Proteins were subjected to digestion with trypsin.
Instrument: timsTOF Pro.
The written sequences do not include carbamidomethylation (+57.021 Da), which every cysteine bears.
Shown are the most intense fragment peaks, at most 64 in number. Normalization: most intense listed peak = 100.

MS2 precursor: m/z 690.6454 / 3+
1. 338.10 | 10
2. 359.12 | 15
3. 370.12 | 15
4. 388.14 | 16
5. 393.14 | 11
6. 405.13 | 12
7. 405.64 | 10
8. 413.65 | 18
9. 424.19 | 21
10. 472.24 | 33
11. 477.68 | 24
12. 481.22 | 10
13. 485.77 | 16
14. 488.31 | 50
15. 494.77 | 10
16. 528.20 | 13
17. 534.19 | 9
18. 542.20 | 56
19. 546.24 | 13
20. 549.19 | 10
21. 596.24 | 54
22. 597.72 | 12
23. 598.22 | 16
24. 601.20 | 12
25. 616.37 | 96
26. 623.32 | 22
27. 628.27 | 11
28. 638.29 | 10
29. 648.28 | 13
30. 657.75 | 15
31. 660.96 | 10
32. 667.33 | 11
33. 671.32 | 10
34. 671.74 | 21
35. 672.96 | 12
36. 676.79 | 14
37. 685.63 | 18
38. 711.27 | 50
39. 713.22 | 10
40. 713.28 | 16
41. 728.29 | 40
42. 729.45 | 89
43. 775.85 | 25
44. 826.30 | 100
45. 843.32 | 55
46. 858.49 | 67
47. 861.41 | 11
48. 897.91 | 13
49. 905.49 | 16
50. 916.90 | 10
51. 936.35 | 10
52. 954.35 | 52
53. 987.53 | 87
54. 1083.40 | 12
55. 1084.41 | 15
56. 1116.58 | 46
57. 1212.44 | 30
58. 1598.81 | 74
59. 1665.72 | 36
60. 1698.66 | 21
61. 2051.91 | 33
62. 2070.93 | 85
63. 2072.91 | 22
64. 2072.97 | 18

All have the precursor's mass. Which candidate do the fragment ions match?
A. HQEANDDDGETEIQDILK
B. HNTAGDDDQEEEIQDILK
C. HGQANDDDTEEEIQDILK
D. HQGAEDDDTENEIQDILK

B, peptide HNTAGDDDQEEEIQDILK. Matched b and y ions by option: 5 for A, 17 for B, 11 for C and 5 for D.

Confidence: 0.99
Ion assignments:
* 359.12 = DDQ internal
* 370.12 = EEE-H2O internal
* 388.14 = EEE internal
* 405.13 = b8-NH3^2
* 413.65 = b8^2
* 424.19 = b4
* 477.68 = b9^2
* 481.22 = b5
* 488.31 = y4
* 542.20 = b10^2
* 596.24 = b6
* 597.72 = b11-H2O^2
* 598.22 = b11-H2O^2 M+1
* 616.37 = y5
* 671.32 = y11-H2O^2
* 711.27 = b7
* 729.45 = y6
* 826.30 = b8
* 858.49 = y7
* 936.35 = b9-H2O
* 954.35 = b9
* 987.53 = y8
* 1083.40 = b10
* 1084.41 = b10 M+1
* 1116.58 = y9
* 1212.44 = b11